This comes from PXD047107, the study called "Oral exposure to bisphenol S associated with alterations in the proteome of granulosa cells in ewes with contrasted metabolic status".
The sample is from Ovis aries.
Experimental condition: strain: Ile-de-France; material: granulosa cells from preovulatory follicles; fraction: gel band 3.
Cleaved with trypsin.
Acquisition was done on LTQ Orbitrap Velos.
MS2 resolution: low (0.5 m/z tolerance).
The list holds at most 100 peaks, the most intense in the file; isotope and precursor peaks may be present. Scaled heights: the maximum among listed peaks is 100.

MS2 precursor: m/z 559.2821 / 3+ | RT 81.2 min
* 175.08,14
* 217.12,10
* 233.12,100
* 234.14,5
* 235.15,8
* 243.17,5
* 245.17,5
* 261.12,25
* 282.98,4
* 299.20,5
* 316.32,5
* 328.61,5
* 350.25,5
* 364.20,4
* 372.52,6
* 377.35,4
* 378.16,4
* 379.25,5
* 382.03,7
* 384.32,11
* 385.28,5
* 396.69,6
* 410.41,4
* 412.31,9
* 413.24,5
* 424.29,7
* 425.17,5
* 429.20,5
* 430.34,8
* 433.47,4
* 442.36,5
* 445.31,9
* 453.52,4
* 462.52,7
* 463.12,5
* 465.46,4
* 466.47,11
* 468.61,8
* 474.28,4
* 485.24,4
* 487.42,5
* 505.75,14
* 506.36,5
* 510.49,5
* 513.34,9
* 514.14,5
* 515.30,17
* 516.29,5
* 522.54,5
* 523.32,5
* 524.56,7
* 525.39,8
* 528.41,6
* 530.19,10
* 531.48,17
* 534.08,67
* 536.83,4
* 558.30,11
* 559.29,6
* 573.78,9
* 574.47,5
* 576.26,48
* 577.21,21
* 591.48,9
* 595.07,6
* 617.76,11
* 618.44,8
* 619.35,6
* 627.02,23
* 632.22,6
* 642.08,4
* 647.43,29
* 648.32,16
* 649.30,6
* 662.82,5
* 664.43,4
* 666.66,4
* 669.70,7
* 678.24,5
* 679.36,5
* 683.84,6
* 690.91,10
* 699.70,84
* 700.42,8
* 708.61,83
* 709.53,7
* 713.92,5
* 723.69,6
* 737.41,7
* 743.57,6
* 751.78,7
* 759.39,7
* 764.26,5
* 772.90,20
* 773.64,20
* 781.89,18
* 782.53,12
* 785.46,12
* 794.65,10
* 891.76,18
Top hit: LFYADHPFIFLVR with a calcium ion in place of two protons (+37.947 Da) (unlocalised) [90%]
Observed mass: 1674.824 Da
Peak assignments:
175.08 y1
233.12 a2
261.12 b2
384.32 b6-H2O(2+)
424.29 b3
515.30 b8(2+) or y8(2+)
534.08 y4
591.48 y9(2+)
627.02 y10(2+)
647.43 y5
708.61 y11(2+)
781.89 y12(2+)
785.46 b6
794.65 y6
891.76 y7